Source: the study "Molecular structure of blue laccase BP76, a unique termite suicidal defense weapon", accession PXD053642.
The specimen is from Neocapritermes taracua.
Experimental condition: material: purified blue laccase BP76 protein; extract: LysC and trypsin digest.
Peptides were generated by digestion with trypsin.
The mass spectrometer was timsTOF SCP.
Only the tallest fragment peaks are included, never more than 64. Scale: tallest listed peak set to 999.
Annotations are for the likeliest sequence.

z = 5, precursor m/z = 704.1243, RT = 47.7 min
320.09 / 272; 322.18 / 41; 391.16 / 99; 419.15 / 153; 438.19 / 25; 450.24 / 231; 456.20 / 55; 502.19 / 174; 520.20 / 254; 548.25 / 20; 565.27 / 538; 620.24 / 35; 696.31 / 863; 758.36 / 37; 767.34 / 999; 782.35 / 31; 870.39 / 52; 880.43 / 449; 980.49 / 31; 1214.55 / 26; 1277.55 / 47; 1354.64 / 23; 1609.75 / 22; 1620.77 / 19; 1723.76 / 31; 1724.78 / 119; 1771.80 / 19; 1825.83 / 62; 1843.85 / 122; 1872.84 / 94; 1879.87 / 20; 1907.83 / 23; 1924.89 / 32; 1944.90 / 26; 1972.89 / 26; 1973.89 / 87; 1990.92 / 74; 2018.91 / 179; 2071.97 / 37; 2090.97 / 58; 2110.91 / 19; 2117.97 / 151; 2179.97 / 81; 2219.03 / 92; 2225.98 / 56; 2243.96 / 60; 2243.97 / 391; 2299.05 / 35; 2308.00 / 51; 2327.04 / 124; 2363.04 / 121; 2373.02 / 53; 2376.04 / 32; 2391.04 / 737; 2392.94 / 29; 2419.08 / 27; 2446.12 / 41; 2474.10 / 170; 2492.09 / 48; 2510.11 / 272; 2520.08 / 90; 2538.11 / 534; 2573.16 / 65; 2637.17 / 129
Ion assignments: 322.18 y2, 450.24 y3, 565.27 y4, 696.31 y5, 767.34 y6, 880.43 y7, 320.09 b3, 419.15 b4, 520.20 b5, 1277.55 b12, 1771.80 b16, 2243.97 b20, 2391.04 b21, 2538.11 b22, 2637.17 b23, 548.25 y4-NH3, 456.20 b5-CH4SO, 502.19 b5-H2O, 2110.91 b19-H2O, 2179.97 b20-CH4SO, 2327.04 b21-CH4SO, 2373.02 b21-H2O, 2474.10 b22-CH4SO, 2520.08 b22-H2O, 2573.16 b23-CH4SO, 391.16 a4, 2363.04 a21, 2510.11 a22
Top candidate: M[Oxidation]GDVTPASDLHHPFHLHGYDFFVIAMDQFR (confidence 0.90)
Chemical formula: C161H226N42O44S2
Theoretical neutral mass: 3515.6180 Da
Mass error: -9.3 ppm
Explained intensity: 79%
Backbone bonds with an ion: 14 of 29
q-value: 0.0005
Neutral mass: 3515.585 Da
Specificity: one end was not made by the enzyme
Residues whose order the peaks leave open: M1-D3, P6-H12, P13-L16, H17-D20, F29-R30